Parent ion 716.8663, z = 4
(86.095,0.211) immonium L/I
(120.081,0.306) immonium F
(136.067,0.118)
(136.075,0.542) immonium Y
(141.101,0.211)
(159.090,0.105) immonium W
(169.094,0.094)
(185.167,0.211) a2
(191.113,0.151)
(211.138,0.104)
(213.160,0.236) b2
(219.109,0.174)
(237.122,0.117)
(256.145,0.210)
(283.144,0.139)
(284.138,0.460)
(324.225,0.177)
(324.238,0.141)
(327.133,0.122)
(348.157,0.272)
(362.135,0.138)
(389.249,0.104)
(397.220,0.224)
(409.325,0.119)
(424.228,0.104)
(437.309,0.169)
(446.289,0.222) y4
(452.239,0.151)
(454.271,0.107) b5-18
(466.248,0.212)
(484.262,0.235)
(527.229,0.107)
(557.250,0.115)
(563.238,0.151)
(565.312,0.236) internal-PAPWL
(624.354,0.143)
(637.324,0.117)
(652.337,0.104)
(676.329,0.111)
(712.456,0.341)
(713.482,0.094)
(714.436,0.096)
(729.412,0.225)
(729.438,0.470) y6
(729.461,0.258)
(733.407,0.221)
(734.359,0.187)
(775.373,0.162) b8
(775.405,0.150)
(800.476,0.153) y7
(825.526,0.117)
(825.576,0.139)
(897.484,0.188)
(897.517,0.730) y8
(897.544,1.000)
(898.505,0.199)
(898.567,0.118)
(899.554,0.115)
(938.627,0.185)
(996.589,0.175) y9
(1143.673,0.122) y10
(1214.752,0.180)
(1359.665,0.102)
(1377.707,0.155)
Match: IVTSASTDLQDYTYYFVPAPWLSVK, probability 90%
Modified residues: none
Calculated mass: 2863.4320 Da
Mass error: +1.4 ppm
Cleavages seen: 8 of 24
Protein: AP-2 complex subunit alpha-2 (AP2A2, O94973)
Protein positions: 236-260
Protein's organism: Homo sapiens

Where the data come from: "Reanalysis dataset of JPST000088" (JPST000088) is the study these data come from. The specimen is from Homo sapiens. The proteins underwent trypsin digestion. Acquisition instrument: TripleTOF 5600.